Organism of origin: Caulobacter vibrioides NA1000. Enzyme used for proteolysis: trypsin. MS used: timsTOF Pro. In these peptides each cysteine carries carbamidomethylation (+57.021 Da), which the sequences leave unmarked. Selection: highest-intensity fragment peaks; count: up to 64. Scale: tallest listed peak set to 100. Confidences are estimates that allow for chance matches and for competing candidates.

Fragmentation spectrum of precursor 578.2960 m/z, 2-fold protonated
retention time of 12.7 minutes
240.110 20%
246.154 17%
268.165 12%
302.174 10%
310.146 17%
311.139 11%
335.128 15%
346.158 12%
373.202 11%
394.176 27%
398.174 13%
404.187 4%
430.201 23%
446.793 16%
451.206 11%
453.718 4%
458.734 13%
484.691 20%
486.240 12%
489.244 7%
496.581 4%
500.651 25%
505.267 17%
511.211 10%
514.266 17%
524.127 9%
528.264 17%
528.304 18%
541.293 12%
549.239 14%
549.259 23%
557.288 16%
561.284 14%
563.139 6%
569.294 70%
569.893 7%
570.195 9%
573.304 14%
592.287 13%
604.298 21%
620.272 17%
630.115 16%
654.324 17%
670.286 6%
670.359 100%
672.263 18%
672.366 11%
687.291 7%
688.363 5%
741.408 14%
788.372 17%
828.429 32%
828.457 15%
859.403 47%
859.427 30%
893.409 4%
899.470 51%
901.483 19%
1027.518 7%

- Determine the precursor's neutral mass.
  1154.577 Da. Working: subtract the proton mass 1.00728 from the m/z, then multiply by 2.

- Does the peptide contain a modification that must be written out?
  The answer is no.

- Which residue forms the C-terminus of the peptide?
  Arginine, symbol R.

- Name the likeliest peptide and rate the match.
  QQASAPQAQAR
How sure: very high, 99%
Could also be: none

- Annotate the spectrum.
  246.154 → y(2)
310.146 → b(3)-H2O
311.139 → b(3)-NH3
398.174 → b(4)-NH3
486.240 → b(5)
505.267 → y(10)-H2O^2
514.266 → y(10)^2
569.294 → parent-H2O^2
573.304 → y(5)
670.359 → y(6)
741.408 → y(7)
828.429 → y(8)
893.409 → b(9)-NH3
899.470 → y(9)
1027.518 → y(10)

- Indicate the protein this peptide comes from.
  Cell division protein FtsZ (ftsZ, B8H080), residues 464 to 474.

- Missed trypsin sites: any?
  The peptide contains none.